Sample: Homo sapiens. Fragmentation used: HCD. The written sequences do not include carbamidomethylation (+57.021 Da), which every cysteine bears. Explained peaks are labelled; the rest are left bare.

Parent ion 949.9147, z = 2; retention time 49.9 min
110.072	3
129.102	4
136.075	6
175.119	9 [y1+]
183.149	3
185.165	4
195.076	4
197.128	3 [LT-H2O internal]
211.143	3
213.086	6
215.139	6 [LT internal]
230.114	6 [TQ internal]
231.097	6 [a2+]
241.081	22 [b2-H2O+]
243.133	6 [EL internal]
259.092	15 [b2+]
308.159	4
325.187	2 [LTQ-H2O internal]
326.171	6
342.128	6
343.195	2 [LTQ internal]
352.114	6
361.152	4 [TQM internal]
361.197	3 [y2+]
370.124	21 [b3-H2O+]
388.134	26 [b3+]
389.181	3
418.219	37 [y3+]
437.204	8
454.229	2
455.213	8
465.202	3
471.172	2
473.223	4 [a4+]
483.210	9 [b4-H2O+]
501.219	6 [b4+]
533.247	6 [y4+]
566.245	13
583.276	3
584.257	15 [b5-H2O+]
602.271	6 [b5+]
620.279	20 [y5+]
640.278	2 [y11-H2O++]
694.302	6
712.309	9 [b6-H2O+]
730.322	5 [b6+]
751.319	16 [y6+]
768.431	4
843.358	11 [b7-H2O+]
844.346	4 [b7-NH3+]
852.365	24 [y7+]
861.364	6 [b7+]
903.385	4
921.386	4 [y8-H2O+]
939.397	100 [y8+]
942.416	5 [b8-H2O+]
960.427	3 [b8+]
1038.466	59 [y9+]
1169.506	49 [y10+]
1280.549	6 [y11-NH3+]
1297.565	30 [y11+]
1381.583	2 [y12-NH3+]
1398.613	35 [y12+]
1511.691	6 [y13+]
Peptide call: EEELTQMVSTMSDGWR
Est. probability: 99%
Mods: none; Chemical formula: C78H123N21O30S2; Protein's organism: Homo sapiens; Observed mass: 1897.815 Da; Stretches of unproven order: none